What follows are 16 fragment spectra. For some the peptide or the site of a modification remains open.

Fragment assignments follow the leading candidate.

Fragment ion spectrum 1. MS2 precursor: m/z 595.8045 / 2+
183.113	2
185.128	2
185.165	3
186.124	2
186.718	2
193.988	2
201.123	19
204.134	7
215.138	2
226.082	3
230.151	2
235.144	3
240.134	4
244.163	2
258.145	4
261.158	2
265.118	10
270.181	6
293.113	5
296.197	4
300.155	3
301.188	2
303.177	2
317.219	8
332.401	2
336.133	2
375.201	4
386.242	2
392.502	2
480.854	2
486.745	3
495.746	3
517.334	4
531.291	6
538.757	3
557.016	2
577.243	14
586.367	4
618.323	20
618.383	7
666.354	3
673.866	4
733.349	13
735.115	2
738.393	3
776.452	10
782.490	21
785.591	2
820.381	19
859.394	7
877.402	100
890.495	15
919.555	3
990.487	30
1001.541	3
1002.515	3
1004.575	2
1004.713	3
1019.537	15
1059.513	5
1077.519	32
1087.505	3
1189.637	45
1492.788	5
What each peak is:
- y3, 375.201
- y5, 531.291
- y6, 618.323
- y7, 733.349
- y8, 820.381
- y9, 877.402
- y10, 990.487
- y10++, 495.746
- y11, 1077.519
- b2, 201.123
- y9-H2O, 859.394
- y10-H2O++, 486.745
- y11-H2O, 1059.513
- b2-H2O, 183.113
- b3-H2O, 296.197
- SIG-H2O internal, 240.134
- SIG internal, 258.145
- VAE internal, 300.155
Candidates, best first:
  ISIGSDSGVAER: firm, 99%
Matched intensity: 52%
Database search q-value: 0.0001

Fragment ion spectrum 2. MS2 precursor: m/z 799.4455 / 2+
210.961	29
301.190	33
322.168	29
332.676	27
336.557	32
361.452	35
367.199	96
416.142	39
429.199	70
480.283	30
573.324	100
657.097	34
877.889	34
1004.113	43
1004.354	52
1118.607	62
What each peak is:
- y5, 573.324
- y10, 1118.607
- b4, 367.199
- b5, 480.283
Candidates, best first:
  (pyro)-QAALIGDLFIPESLK: tentative, 60%

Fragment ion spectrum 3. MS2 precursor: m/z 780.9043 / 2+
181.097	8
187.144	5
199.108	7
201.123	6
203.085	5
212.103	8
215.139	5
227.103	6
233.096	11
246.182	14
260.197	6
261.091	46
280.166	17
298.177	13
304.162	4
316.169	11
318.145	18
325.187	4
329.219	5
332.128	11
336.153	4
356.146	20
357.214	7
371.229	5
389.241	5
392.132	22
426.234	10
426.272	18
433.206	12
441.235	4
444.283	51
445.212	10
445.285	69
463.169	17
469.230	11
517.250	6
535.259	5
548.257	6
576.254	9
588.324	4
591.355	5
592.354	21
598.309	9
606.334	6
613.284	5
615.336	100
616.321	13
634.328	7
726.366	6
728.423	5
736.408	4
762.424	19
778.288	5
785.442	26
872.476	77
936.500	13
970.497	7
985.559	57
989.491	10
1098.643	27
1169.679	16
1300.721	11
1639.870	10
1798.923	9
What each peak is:
- y2, 260.197
- y3, 389.241
- y5, 615.336
- y6, 728.423
- y7, 785.442
- y8, 872.476
- y9, 985.559
- y10, 1098.643
- y11, 1169.679
- y12, 1300.721
- b2, 261.091
- b3, 392.132
- b4, 463.169
- b5, 576.254
- y3-H2O, 371.229
- y5-NH3, 598.309
- a2, 233.096
- a5, 548.257
- PE-CO internal, 199.108
- LS internal, 201.123
- MA internal, 203.085
- PE internal, 227.103
- MAL internal, 316.169
- EMA internal, 332.128
- PEE internal, 356.146
- EMAL internal, 445.212
- IPEE internal, 469.230
Candidates, best first:
  MEMALLSGIPEEIK: firm, 99%
Matched intensity: 56%
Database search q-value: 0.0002

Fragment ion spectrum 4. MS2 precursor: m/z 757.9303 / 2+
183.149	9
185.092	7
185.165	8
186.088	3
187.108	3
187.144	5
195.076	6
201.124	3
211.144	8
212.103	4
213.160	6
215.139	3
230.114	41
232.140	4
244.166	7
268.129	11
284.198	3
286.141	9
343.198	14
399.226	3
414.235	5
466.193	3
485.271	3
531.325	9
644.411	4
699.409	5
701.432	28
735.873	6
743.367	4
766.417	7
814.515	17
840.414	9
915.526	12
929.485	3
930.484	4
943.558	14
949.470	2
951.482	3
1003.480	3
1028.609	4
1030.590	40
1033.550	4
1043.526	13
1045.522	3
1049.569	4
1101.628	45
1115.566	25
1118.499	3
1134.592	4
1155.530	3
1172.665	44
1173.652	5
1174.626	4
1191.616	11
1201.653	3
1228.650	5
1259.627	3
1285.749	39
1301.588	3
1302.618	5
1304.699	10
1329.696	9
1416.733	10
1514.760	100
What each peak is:
- y2, 232.140
- y5, 531.325
- y6, 644.411
- y7, 701.432
- y8, 814.515
- y9, 943.558
- y10, 1030.590
- y11, 1101.628
- y12, 1172.665
- y13, 1285.749
- b2, 230.114
- b3, 343.198
- b4, 414.235
- b5, 485.271
- b2-H2O, 212.103
- IV-CO internal, 185.165
- IS internal, 201.124
- IV internal, 213.160
- IGI internal, 284.198
Candidates, best first:
  TQLAASEIGISIVGR: firm, 99%
Matched intensity: 48%
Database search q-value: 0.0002

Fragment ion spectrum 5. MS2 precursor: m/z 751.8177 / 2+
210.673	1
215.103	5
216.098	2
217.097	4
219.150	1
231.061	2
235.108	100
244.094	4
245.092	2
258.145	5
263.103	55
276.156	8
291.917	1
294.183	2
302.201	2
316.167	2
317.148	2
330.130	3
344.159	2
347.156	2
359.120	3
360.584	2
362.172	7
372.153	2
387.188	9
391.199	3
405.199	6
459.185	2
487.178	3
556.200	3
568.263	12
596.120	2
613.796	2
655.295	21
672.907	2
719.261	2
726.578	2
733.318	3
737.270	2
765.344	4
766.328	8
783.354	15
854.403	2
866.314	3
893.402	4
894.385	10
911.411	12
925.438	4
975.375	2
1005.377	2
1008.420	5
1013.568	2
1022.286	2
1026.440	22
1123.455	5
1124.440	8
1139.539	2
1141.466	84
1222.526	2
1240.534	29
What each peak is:
- y2, 276.156
- y3, 405.199
- y4, 568.263
- y5, 655.295
- y6, 783.354
- y7, 911.411
- y8, 1026.440
- y9, 1141.466
- y10, 1240.534
- b2, 263.103
- b3, 362.172
- y2-H2O, 258.145
- y3-H2O, 387.188
- y6-H2O, 765.344
- y6-NH3, 766.328
- y7-H2O, 893.402
- y7-NH3, 894.385
- y8-H2O, 1008.420
- y9-H2O, 1123.455
- y9-NH3, 1124.440
- y10-H2O, 1222.526
- b2-H2O, 245.092
- b3-H2O, 344.159
- b4-H2O, 459.185
- a2, 235.108
- VD internal, 215.103
- QS internal, 216.098
- DD internal, 231.061
- DQ internal, 244.094
- VDD internal, 330.130
- DDQ internal, 359.120
- DQQ internal, 372.153
- DDQQ internal, 487.178
Candidates, best first:
  DFVDDQQSYEEK: firm, 99%
Matched intensity: 89%
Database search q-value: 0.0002

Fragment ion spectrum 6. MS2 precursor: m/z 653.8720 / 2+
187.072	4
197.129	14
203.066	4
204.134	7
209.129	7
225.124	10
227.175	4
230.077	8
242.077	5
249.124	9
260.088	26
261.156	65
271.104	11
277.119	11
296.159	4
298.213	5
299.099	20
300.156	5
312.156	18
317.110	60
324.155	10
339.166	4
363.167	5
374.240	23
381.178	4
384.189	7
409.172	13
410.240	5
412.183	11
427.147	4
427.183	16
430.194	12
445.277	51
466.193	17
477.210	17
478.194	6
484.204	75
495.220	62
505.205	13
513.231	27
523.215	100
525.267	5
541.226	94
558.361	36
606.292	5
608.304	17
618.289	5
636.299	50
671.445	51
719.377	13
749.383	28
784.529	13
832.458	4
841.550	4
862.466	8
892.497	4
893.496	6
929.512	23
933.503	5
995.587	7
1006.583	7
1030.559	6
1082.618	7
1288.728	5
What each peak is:
- y3, 374.240
- y4, 445.277
- y5, 558.361
- y6, 671.445
- b5, 636.299
- b6, 749.383
- b7, 862.466
- b8, 933.503
- b5-H2O, 618.289
- a5, 608.304
- ILA internal, 298.213
Candidates, best first:
  SKEQYILAQVK: fair, 70%

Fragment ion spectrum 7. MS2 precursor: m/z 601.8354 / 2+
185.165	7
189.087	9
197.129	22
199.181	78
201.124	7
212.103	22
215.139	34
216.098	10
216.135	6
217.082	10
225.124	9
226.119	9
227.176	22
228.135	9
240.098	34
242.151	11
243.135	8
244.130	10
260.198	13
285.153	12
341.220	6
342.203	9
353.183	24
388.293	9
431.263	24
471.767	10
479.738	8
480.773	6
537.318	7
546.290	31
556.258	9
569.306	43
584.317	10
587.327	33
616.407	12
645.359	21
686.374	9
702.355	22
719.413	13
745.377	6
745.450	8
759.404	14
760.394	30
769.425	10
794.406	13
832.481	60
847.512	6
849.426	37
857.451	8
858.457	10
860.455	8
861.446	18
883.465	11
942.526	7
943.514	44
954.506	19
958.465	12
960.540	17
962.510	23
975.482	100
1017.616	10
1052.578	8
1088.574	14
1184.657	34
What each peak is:
- y2, 260.198
- y3, 388.293
- y5, 616.407
- y6, 745.450
- y7, 832.481
- y8, 960.540
- y8++, 480.773
- y9++, 537.318
- b2, 243.135
- y8-H2O, 942.526
- y8-NH3, 943.514
- y8-H2O++, 471.767
- b2-H2O, 225.124
- b3-H2O, 353.183
- a2, 215.139
Candidates, best first:
  ELQSELDKLK: firm, 99%
Matched intensity: 23%
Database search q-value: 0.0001

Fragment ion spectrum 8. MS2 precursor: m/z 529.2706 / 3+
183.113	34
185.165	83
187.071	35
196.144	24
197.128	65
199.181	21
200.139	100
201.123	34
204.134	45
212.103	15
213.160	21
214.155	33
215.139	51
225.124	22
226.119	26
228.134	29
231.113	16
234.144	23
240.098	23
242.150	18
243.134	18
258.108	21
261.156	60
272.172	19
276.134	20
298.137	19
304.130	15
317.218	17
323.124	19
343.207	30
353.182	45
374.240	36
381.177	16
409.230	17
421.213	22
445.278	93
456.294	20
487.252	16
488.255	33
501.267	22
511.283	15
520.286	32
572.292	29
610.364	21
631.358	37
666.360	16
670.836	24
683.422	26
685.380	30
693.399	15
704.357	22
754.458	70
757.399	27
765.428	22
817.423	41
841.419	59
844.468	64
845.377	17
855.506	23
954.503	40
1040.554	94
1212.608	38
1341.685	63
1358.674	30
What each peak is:
- y2, 261.156
- y3, 374.240
- y6, 704.357
- y7, 841.419
- y7++, 421.213
- y8, 954.503
- y11, 1358.674
- b2, 228.134
- y10-NH3, 1212.608
- y11-H2O++, 670.836
- a2, 200.139
Candidates, best first:
  NLEQFIHDQSLNK: firm, 99%
Matched intensity: 22%
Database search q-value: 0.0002

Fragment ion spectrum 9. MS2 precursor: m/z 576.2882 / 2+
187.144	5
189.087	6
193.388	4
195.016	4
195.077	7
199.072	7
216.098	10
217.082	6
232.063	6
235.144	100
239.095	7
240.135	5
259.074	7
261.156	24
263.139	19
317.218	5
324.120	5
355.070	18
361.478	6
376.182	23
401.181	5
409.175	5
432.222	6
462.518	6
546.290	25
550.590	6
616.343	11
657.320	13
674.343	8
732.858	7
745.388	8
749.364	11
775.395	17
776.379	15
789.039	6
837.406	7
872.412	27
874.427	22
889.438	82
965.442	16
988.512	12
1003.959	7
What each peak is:
- y2, 261.156
- y3, 376.182
- y5, 546.290
- y6, 674.343
- y7, 775.395
- y8, 889.438
- y9, 988.512
- b2, 263.139
- y6-NH3, 657.320
- y8-NH3, 872.412
- a2, 235.144
- NT internal, 216.098
- NTQG internal, 401.181
Candidates, best first:
  YVNTQGIDNK: firm, 99%
Matched intensity: 61%
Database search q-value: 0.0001

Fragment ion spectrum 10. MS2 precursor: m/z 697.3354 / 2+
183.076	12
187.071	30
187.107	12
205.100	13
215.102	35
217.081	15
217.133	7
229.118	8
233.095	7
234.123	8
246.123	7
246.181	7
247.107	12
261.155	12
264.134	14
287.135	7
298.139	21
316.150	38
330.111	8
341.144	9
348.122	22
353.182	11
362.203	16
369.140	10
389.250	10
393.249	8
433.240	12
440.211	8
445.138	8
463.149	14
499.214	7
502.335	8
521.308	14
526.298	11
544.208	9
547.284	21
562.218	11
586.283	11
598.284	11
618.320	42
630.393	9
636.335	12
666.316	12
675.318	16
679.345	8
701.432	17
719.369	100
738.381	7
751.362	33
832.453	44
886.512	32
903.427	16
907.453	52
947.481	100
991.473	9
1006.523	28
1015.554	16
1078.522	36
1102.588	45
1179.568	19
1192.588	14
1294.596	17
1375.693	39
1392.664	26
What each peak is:
- y2, 261.155
- y3, 362.203
- y4, 433.240
- y5, 547.284
- y6, 618.320
- y7, 719.369
- y8, 832.453
- y9, 947.481
- y10, 1078.522
- y11, 1179.568
- y12, 1294.596
- b2, 215.102
- b3, 316.150
- b5, 562.218
- b3-H2O, 298.139
- b5-H2O, 544.208
- a2, 187.107
- TM-CO internal, 205.100
- DT internal, 217.081
- DI internal, 229.118
- TM internal, 233.095
- TAN internal, 287.135
- DTM-H2O internal, 330.111
- DTM internal, 348.122
- DTMD internal, 463.149
Candidates, best first:
  VDTMDITANATNK: firm, 99%
Matched intensity: 51%
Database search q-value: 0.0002

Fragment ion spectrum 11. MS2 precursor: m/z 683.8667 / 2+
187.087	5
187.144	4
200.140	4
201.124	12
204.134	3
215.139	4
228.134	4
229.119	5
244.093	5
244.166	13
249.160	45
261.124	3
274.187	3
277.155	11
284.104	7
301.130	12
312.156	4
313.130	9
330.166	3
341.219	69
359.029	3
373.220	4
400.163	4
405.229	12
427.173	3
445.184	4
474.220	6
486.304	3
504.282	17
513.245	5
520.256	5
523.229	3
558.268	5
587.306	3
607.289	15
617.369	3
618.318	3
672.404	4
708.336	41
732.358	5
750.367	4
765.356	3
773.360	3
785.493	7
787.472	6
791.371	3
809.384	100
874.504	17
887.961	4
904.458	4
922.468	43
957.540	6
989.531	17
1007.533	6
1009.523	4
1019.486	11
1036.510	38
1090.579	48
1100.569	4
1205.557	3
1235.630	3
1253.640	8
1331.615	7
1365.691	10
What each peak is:
- y2, 244.166
- y3, 341.219
- y4, 504.282
- y5, 617.369
- y7, 787.472
- y8, 874.504
- y9, 989.531
- y10, 1090.579
- y11, 1253.640
- b2, 277.155
- b7, 750.367
- y11-H2O, 1235.630
- y11-H2O++, 618.318
- b7-H2O, 732.358
- a2, 249.160
Candidates, best first:
  LYTDSGLIYPPK: firm, 99%
Matched intensity: 37%
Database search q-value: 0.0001

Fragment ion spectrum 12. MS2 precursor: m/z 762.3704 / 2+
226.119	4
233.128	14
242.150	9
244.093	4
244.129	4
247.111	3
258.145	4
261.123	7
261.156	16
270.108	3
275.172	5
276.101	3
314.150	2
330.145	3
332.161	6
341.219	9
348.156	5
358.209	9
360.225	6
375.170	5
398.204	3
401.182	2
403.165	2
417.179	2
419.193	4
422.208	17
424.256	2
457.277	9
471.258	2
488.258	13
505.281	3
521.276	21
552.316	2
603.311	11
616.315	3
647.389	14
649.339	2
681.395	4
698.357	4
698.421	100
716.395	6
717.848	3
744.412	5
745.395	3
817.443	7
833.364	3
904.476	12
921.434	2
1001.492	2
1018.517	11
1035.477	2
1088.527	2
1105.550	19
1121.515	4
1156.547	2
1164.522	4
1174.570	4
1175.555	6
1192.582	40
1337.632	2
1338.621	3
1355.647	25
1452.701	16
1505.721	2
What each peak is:
- y2, 261.156
- y3, 360.225
- y5, 603.311
- y6, 716.395
- y7, 817.443
- y8, 904.476
- y9, 1018.517
- y10, 1105.550
- y11, 1192.582
- y12, 1355.647
- y13, 1452.701
- b3, 332.161
- b4, 419.193
- b9, 921.434
- b10, 1035.477
- b11, 1164.522
- y2-NH3, 244.129
- y4-H2O, 471.258
- y9-NH3, 1001.492
- y10-NH3, 1088.527
- y11-H2O, 1174.570
- y11-NH3, 1175.555
- y12-H2O, 1337.632
- y12-NH3, 1338.621
- y13-H2O++, 717.848
- b3-H2O, 314.150
- b4-H2O, 401.182
- PY-CO internal, 233.128
- NE internal, 244.093
- PY internal, 261.123
- PYS-H2O internal, 330.145
- PYS internal, 348.156
Candidates, best first:
  APYSSNSTLNEVNK: firm, 99%
Matched intensity: 48%
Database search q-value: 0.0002

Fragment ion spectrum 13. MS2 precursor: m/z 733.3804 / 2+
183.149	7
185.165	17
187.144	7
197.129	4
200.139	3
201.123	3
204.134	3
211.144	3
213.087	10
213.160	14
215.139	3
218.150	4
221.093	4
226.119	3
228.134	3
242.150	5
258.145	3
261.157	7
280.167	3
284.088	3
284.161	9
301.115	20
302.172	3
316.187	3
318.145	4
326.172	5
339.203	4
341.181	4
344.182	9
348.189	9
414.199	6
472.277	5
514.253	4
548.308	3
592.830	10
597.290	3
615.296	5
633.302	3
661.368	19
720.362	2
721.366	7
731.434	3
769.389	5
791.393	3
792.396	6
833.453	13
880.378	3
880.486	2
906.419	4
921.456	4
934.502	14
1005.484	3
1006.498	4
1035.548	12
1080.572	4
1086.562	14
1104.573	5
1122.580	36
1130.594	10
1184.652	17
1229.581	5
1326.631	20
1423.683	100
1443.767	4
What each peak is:
- y5, 661.368
- y7, 833.453
- y8, 934.502
- y9, 1035.548
- y10, 1122.580
- b3, 344.182
- y10-H2O, 1104.573
- b2-H2O, 213.087
- b3-H2O, 326.172
- b5-H2O, 514.253
- b6-H2O, 615.296
- a3, 316.187
- TIS-H2O internal, 284.161
- TIS internal, 302.172
Candidates, best first:
  (ac)-STISTTTAPEFIR: good, 90%
Matched intensity: 27%
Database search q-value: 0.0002

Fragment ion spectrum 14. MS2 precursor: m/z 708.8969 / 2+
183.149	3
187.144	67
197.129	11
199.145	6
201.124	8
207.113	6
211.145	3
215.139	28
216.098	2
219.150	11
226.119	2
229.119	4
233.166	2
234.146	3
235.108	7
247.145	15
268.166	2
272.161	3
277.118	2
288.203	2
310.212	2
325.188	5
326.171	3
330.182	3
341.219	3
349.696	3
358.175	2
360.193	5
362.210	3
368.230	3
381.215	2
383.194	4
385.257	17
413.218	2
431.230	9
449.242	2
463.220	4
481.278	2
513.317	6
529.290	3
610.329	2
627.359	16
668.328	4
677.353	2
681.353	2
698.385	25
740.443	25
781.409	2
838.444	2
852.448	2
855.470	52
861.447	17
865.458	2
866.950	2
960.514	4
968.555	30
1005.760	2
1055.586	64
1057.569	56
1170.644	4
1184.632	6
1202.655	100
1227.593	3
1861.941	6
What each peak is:
- y2, 288.203
- y3, 385.257
- y4, 513.317
- y5, 627.359
- y6, 740.443
- y7, 855.470
- y8, 968.555
- y9, 1055.586
- y10, 1202.655
- b2, 215.139
- b3, 362.210
- b4, 449.242
- b6, 677.353
- y3-NH3, 368.230
- y5-NH3, 610.329
- y7-NH3, 838.444
- b2-H2O, 197.129
- b4-H2O, 431.230
- a2, 187.144
- PL-CO internal, 183.149
- SL internal, 201.124
- FS-CO internal, 207.113
- PL internal, 211.145
- QP internal, 226.119
- LD internal, 229.119
- FS internal, 235.108
- FSLD internal, 463.220
Candidates, best first:
  TIFSLDLNQPLR: firm, 99%
Matched intensity: 68%
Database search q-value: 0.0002

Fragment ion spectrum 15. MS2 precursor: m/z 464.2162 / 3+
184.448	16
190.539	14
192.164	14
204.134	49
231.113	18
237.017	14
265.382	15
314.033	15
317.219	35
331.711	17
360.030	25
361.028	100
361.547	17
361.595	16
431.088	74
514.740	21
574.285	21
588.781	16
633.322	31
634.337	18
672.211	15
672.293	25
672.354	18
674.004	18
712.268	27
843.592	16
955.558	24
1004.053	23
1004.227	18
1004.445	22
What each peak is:
- y2, 204.134
- y3, 317.219
- y6, 633.322
- y10++, 514.740
Candidates, best first:
  NTFGNSHSNDIGK: good, 90%
Matched intensity: 18%
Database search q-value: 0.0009

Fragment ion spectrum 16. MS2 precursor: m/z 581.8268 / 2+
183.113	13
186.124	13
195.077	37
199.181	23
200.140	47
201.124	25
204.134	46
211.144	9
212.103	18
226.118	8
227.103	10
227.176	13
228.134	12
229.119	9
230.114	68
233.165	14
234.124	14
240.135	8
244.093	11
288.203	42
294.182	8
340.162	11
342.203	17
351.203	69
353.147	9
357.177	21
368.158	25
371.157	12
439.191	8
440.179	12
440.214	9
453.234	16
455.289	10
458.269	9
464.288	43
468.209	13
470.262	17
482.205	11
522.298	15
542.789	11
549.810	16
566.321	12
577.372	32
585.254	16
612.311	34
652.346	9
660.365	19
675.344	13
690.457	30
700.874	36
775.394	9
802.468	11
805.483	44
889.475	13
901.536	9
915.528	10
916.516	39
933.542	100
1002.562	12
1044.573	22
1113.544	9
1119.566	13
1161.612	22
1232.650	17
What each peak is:
- y2, 204.134
- y3, 351.203
- y4, 464.288
- y5, 577.372
- y6, 690.457
- y7, 805.483
- y8, 933.542
- b2, 230.114
- y2-H2O, 186.124
- y8-H2O, 915.528
- y8-NH3, 916.516
- y8-H2O++, 458.269
- y9-NH3, 1044.573
- y9-H2O++, 522.298
- b2-H2O, 212.103
- b3-H2O, 340.162
- IL-CO internal, 199.181
- DI-CO internal, 201.124
- IL internal, 227.176
- DI internal, 229.119
- QD internal, 244.093
- DIL internal, 342.203
- QDI internal, 357.177
- DILL internal, 455.289
- QDIL internal, 470.262
Candidates, best first:
  TQQDILLFGK: firm, 99%
Matched intensity: 54%
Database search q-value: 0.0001

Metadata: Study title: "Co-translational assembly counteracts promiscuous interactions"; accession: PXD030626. The specimen is from Saccharomyces cerevisiae. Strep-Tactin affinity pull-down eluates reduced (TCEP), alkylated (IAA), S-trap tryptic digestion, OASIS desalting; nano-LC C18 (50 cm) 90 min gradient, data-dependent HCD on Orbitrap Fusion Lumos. The protein sample was treated with trypsin for digestion. Spectra from Orbitrap Fusion Lumos. Note that fragments of known charge are reported as if singly charged.